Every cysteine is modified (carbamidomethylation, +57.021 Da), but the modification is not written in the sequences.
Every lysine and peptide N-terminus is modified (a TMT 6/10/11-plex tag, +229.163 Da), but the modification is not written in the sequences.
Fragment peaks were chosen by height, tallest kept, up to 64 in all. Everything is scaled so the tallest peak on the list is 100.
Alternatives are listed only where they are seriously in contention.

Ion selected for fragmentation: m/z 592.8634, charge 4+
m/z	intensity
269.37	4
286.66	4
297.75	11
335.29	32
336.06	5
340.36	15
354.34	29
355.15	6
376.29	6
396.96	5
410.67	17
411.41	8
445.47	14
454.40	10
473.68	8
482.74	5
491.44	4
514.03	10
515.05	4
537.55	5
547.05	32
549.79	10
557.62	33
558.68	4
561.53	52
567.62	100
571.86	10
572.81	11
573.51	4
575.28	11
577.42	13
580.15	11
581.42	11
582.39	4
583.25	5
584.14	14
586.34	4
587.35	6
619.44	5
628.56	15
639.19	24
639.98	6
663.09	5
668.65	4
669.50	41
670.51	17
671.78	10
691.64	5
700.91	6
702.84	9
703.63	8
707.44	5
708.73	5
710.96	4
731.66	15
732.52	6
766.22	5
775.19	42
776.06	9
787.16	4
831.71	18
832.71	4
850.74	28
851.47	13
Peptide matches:
1) LGHGLLSGQYSKPPVK | 99%
Calculated monoisotopic mass: 2367.4247 Da; Precursor mass error: -0.1 ppm; Bonds covered: 10 of 15; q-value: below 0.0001; Protein match: Ubiquitin carboxyl-terminal hydrolase 13 (USP13, Q92995); Species: Homo sapiens; Observed mass: 2367.424 Da; Stretches of unproven order: L1-G4, P13-V15
Fragment annotation:
m/z 376.29: y1 +K
m/z 669.50: y4 +PPV
m/z 335.29: y4^2
m/z 514.03: y5^2 +K
m/z 557.62: y6^2 +S
m/z 639.19: y7^2 +Y
m/z 702.84: y8^2 +Q
m/z 731.66: y9^2 +G
m/z 775.19: y10^2 +S
m/z 831.71: y11^2 +L
m/z 297.75: b4^2
m/z 707.44: b5 +L
m/z 354.34: b5^2
m/z 410.67: b6^2 +L
m/z 454.40: b7^2 +S
m/z 547.05: b9^2 +GQ
m/z 628.56: b10^2 +Y
m/z 671.78: b11^2 +S
m/z 850.74: b12^2 +K
m/z 567.62: b12^3
m/z 670.51: y4 13C

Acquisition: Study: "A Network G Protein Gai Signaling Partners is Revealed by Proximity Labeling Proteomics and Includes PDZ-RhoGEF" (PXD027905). The sample originates from Homo sapiens. The proteins were cleaved with trypsin. Tandem mass spectra were obtained on Orbitrap Fusion by means of CID fragmentation. Expect fragment mass errors of up to 0.5 m/z.